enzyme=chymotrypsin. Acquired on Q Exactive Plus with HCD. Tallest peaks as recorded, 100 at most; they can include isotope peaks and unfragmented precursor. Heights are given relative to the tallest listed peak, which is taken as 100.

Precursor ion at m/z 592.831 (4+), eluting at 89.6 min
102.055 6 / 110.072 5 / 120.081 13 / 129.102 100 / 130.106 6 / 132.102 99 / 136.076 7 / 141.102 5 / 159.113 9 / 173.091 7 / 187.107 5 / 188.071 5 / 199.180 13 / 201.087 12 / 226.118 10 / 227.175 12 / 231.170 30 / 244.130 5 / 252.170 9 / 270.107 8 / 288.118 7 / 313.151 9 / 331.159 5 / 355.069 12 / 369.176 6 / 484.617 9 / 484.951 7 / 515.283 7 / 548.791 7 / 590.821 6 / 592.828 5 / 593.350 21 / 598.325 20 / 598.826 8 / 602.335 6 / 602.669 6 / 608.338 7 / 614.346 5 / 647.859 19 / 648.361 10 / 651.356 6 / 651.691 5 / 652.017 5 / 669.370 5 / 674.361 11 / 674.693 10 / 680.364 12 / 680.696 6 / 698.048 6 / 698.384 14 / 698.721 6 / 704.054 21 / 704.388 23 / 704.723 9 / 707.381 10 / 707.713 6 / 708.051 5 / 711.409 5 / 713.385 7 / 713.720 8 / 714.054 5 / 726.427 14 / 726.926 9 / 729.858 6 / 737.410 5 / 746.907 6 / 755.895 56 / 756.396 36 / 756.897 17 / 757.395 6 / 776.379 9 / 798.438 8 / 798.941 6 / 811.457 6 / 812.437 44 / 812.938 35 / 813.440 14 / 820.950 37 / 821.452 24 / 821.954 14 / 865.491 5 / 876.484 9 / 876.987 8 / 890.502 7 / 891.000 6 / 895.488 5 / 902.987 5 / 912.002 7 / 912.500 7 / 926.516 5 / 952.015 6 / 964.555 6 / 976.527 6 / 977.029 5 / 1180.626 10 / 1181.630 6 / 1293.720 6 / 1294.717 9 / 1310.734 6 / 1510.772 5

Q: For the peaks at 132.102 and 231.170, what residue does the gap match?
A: The observed gap, 99.068, agrees with the residue mass of valine (V), 99.068.

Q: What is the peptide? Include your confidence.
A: SDKPVQDRGLVVTDLKAESVVL (very high)

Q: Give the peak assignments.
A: imm E 102.055, y1 132.102, y2 231.170, int(AES-H2O) 270.107, int(AES) 288.118, b3-H2O 313.151, b3 331.159, b10²⁺ 548.791, parent⁴⁺ 592.828, b11²⁺ 598.325, b11²⁺ iso1 598.826, b17³⁺ 608.338, b12²⁺ 647.859, b12²⁺ iso1 648.361, b18³⁺ 651.356, b18³⁺ iso1 651.691, b19³⁺ 680.364, b19³⁺ iso1 680.696, b13²⁺ 698.384, b20³⁺ 713.385, b20³⁺ iso1 713.720, b20³⁺ iso2 714.054, b14²⁺ 755.895, b14²⁺ iso1 756.396, b14²⁺ iso2 756.897, b14²⁺ iso3 757.395, b15²⁺ 812.437, b15²⁺ iso1 812.938, b15²⁺ iso2 813.440, b16²⁺ 876.484, b16²⁺ iso1 876.987, b17-H2O²⁺ 902.987, b17²⁺ 912.002, b17²⁺ iso1 912.500, b18²⁺ 976.527, b18²⁺ iso1 977.029, b12 1294.717, b14 1510.772

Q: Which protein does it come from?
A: Chitinase domain-containing protein 1 (CHID1, Q9BWS9), residues 41 to 62.